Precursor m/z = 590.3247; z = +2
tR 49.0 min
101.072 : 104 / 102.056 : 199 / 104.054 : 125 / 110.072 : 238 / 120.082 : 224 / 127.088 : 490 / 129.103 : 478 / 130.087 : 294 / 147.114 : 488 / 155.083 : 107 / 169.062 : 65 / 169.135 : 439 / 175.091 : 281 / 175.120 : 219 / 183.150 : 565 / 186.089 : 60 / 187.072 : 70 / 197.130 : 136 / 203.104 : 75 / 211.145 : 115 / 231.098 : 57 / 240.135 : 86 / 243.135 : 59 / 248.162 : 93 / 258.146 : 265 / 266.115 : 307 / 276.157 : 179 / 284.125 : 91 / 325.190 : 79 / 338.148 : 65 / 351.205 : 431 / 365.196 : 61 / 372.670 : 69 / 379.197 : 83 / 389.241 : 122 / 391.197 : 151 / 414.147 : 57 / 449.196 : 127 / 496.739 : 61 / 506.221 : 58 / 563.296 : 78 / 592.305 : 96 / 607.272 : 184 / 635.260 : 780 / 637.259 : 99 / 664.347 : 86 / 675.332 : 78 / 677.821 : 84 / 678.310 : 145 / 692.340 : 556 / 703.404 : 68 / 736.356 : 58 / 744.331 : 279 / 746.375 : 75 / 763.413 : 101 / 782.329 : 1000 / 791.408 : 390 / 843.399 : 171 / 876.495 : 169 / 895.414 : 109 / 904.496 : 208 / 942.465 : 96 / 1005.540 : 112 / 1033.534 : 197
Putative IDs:
1. RATSFEVLEK [0.98]
PTMs: none | Molecular formula: C52H86N14O17 | Error: +4.5 ppm | Organism: Candida albicans | Measured neutral mass: 1178.635 Da | Order taken from the database: R1-F5
Marked peaks:
102.056 imm(E)
120.082 imm(F)
129.103 y_1-H2O
130.087 y_1-NH3
147.114 y_1
258.146 y_2-H2O
276.157 y_2
389.241 y_3
563.296 b_5
664.347 a_6
692.340 b_6
763.413 a_7
791.408 b_7
876.495 a_8
904.496 b_8
1005.540 y_9-H2O
1033.534 b_9
Probable second peptide in the scan: EGPIFGENC[+57.0215]R [z=2] - y_1 175.120, b_2 187.072, b_3 284.125, y_3 449.196, y_5 635.260, y_6 782.329, y_7 895.414

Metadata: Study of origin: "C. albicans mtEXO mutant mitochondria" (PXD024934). Origin (species): Candida albicans. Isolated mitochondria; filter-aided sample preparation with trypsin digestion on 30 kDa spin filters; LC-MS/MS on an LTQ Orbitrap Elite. Conditions of this sample: material: isolated mitochondria; extract: FASP trypsin digest. The sample was digested using trypsin. Acquisition details: instrument LTQ Orbitrap Elite, fragmentation HCD.